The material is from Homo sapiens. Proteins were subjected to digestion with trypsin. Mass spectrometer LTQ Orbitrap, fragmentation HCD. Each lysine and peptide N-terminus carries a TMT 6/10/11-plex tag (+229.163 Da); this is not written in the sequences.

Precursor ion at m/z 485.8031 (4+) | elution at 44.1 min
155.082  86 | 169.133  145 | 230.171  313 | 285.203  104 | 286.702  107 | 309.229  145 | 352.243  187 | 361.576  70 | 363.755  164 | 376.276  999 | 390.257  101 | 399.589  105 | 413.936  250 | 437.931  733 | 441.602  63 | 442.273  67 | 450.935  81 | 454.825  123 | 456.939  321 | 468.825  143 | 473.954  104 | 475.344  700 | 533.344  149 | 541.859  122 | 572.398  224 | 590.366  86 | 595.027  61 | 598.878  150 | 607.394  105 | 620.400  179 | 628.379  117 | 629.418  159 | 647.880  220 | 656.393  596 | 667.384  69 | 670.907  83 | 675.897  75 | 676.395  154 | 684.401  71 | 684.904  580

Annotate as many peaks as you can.
376.28 y1
437.93 b7+++
475.34 y2
656.39 b7++
684.90 b8++
456.94 b8+++
230.17 tag ion
572.40 y3
647.88 b7-NH3++
363.76 b2-NH3++
629.42 y4
676.40 b8-NH3++
598.88 b6++
533.34 b5-NH3++
468.83 b4-NH3++
541.86 b5++
286.70 y3++
399.59 b6+++
155.08 internal-GP
590.37 b6-NH3++
675.90 b8-H2O++
361.58 b5+++

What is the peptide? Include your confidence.
KRPLENDGPVK
Conf.: 99%
Alternatives: -

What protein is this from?
DNA mismatch repair protein Msh3 (MSH3, P20585), residues 88 to 98.

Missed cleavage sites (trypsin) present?
1; cleavage was missed after K1.

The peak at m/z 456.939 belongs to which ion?
The peak at m/z 456.939 is the ion b8+++, which here means the first 8 residues (KRPLENDG), charge 3+.

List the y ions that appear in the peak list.
y1, y2, y3 and y4.